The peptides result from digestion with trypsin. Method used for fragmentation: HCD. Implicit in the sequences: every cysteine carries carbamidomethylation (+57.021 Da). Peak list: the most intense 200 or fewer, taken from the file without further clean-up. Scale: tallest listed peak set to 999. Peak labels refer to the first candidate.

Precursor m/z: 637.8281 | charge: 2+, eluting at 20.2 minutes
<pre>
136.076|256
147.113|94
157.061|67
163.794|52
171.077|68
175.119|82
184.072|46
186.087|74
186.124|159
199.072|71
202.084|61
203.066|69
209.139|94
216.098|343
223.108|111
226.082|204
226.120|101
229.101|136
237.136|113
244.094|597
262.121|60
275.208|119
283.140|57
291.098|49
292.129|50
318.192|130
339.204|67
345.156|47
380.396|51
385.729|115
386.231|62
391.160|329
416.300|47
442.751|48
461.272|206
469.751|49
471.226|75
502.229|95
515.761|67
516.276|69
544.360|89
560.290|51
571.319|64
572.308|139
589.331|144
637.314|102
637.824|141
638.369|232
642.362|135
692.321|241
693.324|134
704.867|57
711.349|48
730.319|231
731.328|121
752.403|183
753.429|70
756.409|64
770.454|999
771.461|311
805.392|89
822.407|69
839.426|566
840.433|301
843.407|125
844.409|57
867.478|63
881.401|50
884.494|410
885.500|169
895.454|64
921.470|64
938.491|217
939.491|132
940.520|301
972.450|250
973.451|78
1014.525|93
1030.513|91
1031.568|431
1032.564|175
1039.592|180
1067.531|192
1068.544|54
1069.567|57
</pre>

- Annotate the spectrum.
  147.113: y(1)
416.300: y(3)
544.360: y(4)
770.454: y(6)
385.729: y(6)^2
884.494: y(7)
442.751: y(7)^2
1031.568: y(8)
244.094: b(2)
391.160: b(3)
972.450: b(8)
753.429: y(6)-17
867.478: y(7)-17
1014.525: y(8)-17
226.082: b(2)-18
216.098: a(2)
262.121: FN internal
386.231: y(6)^2 iso1
771.461: y(6) iso1
885.500: y(7) iso1
973.451: b(8) iso1
1032.564: y(8) iso1

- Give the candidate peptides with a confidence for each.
  1. NEFNPEQLRK - 99%
Probably mixed in: GGSDGKPMIEVSYQGEKK [z=3] - b(3) 202.084, y(2) 275.208, y(4) 461.272, b(6) 502.229, y(5) 589.331, b(8) 730.319, y(7) 839.426, b(9) 843.407, y(8) 938.491